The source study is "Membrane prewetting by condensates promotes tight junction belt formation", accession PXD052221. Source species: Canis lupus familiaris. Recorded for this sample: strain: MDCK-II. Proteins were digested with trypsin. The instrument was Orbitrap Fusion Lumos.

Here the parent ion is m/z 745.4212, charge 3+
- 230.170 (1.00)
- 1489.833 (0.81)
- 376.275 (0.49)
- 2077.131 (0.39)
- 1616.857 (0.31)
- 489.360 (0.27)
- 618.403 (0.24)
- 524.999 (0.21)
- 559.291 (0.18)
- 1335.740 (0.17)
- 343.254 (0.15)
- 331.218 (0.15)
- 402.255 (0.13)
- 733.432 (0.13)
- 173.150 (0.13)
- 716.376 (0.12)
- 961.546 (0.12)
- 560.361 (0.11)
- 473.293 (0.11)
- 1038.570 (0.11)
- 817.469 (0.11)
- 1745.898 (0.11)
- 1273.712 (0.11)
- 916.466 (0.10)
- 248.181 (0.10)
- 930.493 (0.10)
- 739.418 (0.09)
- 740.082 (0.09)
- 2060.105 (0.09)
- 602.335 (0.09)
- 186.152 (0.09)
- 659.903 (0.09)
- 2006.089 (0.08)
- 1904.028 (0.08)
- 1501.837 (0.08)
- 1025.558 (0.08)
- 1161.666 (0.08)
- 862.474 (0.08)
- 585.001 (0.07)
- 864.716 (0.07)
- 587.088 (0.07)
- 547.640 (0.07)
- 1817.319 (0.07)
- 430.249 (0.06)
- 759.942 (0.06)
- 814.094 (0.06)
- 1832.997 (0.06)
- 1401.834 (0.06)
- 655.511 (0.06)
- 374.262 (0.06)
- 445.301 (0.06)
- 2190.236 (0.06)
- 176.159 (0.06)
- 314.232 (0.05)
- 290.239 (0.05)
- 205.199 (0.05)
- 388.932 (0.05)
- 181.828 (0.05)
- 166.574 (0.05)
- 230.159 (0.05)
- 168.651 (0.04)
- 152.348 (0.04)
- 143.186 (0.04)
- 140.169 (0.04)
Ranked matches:
- [+229.1629]-TAAENAEK[+229.1629]VEDELK[+229.1629], 99%
Mods: a TMT 6/10/11-plex tag on the N-terminus, a TMT 6/10/11-plex tag on K8 and a TMT 6/10/11-plex tag on K14; Molecular formula: C88[13C]12H167N20[15N]3O33; Theoretical neutral mass: 2233.2410 Da; Cleavages seen: 12 of 13; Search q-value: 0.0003; Source protein: Leucine-rich repeat flightless-interacting protein 2 (LRRFIP2, A0A8C0MJE1); Taxon: Canis lupus; Order taken from the database: A6-E7
Peak annotations:
- 230.170 (1.00) <whole tag>
- 1489.833 (0.81) <unassigned>
- 376.275 (0.49) <y1>
- 2077.131 (0.39) <unassigned>
- 1616.857 (0.31) <b11>
- 489.360 (0.27) <y2>
- 618.403 (0.24) <y3>
- 524.999 (0.21) <unassigned>
- 559.291 (0.18) <unassigned>
- 1335.740 (0.17) <unassigned>
- 343.254 (0.15) <unassigned>
- 331.218 (0.15) <b1>
- 402.255 (0.13) <b2>
- 733.432 (0.13) <y4>
- 173.150 (0.13) <unassigned>
- 716.376 (0.12) <b5>
- 961.546 (0.12) <y6>
- 560.361 (0.11) <unassigned>
- 473.293 (0.11) <b3>
- 1038.570 (0.11) <unassigned>
- 817.469 (0.11) <unassigned>
- 1745.898 (0.11) <b12>
- 1273.712 (0.11) <b8>
- 916.466 (0.10) <b7>
- 248.181 (0.10) <unassigned>
- 930.493 (0.10) <unassigned>
- 739.418 (0.09) <precursor-H2O+++>
- 740.082 (0.09) <unassigned>
- 2060.105 (0.09) <unassigned>
- 602.335 (0.09) <b4>
- 186.152 (0.09) <unassigned>
- 659.903 (0.09) <y7++>
- 2006.089 (0.08) <unassigned>
- 1904.028 (0.08) <y13>
- 1501.837 (0.08) <b10>
- 1025.558 (0.08) <unassigned>
- 1161.666 (0.08) <unassigned>
- 862.474 (0.08) <y5>
- 585.001 (0.07) <unassigned>
- 864.716 (0.07) <unassigned>
- 587.088 (0.07) <unassigned>
- 547.640 (0.07) <unassigned>
- 1817.319 (0.07) <unassigned>
- 430.249 (0.06) <unassigned>
- 759.942 (0.06) <y9++>
- 814.094 (0.06) <unassigned>
- 1832.997 (0.06) <y12>
- 1401.834 (0.06) <unassigned>
- 655.511 (0.06) <unassigned>
- 374.262 (0.06) <a2>
- 445.301 (0.06) <a3>
- 2190.236 (0.06) <unassigned>
- 176.159 (0.06) <unassigned>
- 314.232 (0.05) <unassigned>
- 290.239 (0.05) <unassigned>
- 205.199 (0.05) <unassigned>
- 388.932 (0.05) <unassigned>
- 181.828 (0.05) <unassigned>
- 166.574 (0.05) <unassigned>
- 230.159 (0.05) <unassigned>
- 168.651 (0.04) <unassigned>
- 152.348 (0.04) <unassigned>
- 143.186 (0.04) <unassigned>
- 140.169 (0.04) <unassigned>